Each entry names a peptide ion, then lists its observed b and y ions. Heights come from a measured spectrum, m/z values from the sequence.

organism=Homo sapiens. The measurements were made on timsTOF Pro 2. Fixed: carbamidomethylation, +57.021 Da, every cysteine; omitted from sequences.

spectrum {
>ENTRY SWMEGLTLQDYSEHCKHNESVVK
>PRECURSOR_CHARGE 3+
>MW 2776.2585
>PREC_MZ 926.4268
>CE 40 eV
peak_mz    RA         assignment
================================
274.119    0.50       b2
345.250    0.41       y3
405.159    1.00       b3
432.282    0.29       y4
534.202    0.17       b4
591.223    0.21       b5
675.367    0.23       y6
704.307    0.37       b6
808.878    0.21       y13++
812.426    0.24       y7
866.391    0.28       y14++
918.439    0.16       b8
930.421    0.71       y15++
986.963    0.18       y16++
1037.487   0.57       y17++
1094.029   0.41       y18++
1100.552   0.08       y9
1122.539   0.51       y19++
1187.061   0.75       y20++
1252.581   0.70       y21++
1316.084   0.16       b22++
1453.685   0.08       y12
}

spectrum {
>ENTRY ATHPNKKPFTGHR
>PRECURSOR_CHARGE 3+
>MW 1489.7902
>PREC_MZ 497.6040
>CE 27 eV
peak_mz    RA         assignment
================================
312.178    0.79       y2
369.199    0.75       y3
470.247    0.15       y4
617.315    1.00       y5
714.368    0.87       y6
1084.601   0.32       y9
}

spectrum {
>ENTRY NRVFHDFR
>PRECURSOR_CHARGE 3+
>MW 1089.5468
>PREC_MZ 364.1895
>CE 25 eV
peak_mz    RA         assignment
================================
271.151    1.00       b2
322.187    0.36       y2
437.214    0.69       y3
517.288    0.43       b4
721.342    0.29       y5
}

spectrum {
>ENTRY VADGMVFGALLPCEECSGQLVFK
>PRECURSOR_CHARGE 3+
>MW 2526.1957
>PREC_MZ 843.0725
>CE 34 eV
peak_mz    RA         assignment
================================
294.181    0.86       y2
506.334    0.47       y4
573.270    0.69       b6
634.392    0.20       y5
720.339    0.22       b7
727.326    0.80       y12++
777.360    0.75       b8
778.446    0.80       y7
783.868    0.86       y13++
848.397    0.24       b9
961.481    1.00       b10
1074.565   0.24       b11
1196.562   0.20       y10
1356.592   0.47       y11
1453.645   0.20       y12
}

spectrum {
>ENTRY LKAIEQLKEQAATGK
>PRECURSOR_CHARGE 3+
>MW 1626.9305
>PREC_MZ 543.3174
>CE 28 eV
peak_mz    RA         assignment
================================
242.186    0.26       b2
305.182    0.30       y3
313.223    0.14       b3
376.219    0.25       y4
416.730    0.37       y8++
447.256    0.10       y5
527.319    0.11       b9++
537.301    0.41       y10++
555.350    0.20       b5
575.315    0.06       y6
601.822    0.13       y11++
658.364    0.24       y12++
683.409    0.27       b6
693.883    1.00       y13++
704.357    0.48       y7
757.930    0.19       y14++
832.452    0.23       y8
924.588    0.05       b8
945.536    0.28       y9
1181.689   0.16       b10
1202.638   0.07       y11
}

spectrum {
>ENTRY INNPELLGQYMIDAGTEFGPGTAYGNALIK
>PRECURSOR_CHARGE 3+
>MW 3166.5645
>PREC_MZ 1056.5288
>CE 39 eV
peak_mz    RA         assignment
================================
342.177    0.55       b3
373.281    0.76       y3
439.230    0.44       b4
444.318    0.34       y4
552.806    1.00       y11++
558.361    0.36       y5
568.273    0.49       b5
581.317    0.90       y12++
615.382    0.52       y6
654.851    0.88       y13++
681.357    0.25       b6
719.372    0.24       y14++
769.896    0.47       y15++
778.446    0.60       y7
794.441    0.72       b7
798.407    0.79       y16++
833.925    0.42       y17++
849.483    0.88       y8
891.439    0.32       y18++
947.981    0.70       y19++
950.531    0.32       y9
979.521    0.20       b9
1007.552   0.38       y10
1013.501   0.43       y20++
1095.033   0.29       y21++
1104.605   0.69       y11
1142.584   0.11       b10
1161.626   0.45       y12
1187.573   0.11       y23++
1244.115   0.35       y24++
1273.625   0.34       b11
1300.657   0.10       y25++
1308.695   0.10       y13
1386.709   0.24       b12
1437.737   0.27       y14
1501.736   0.48       b13
1572.773   0.10       b14
1595.806   0.46       y16
}

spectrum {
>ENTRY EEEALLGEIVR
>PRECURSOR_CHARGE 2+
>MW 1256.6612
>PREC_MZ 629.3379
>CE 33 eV
peak_mz    RA         assignment
================================
387.271    0.29       y3
388.135    0.09       b3
516.314    0.42       y4
573.336    1.00       y5
686.420    0.41       y6
799.504    0.08       y7
870.541    0.53       y8
999.583    0.08       y9
}

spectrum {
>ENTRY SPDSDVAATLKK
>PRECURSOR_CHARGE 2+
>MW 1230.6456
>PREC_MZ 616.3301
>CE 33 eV
peak_mz    RA         assignment
================================
300.119    0.66       b3
387.151    0.90       b4
388.292    0.30       y3
489.340    0.14       y4
502.178    0.34       b5
560.377    1.00       y5
601.246    0.30       b6
631.414    0.27       y6
672.284    0.96       b7
730.482    0.61       y7
845.509    0.16       y8
932.541    0.32       y9
1047.568   0.79       y10
}

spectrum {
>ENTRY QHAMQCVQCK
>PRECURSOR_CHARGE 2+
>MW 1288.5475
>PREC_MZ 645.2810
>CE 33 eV
peak_mz    RA         assignment
================================
266.125    0.40       b2
307.143    0.83       y2
337.162    0.10       b3
435.202    0.83       y3
468.202    0.20       b4
534.270    1.00       y4
596.261    0.43       b5
694.301    0.49       y5
822.360    0.68       y6
855.360    0.10       b7
953.400    0.20       y7
983.419    0.30       b8
1024.437   0.50       y8
1143.449   0.90       b9
1161.496   0.09       y9
}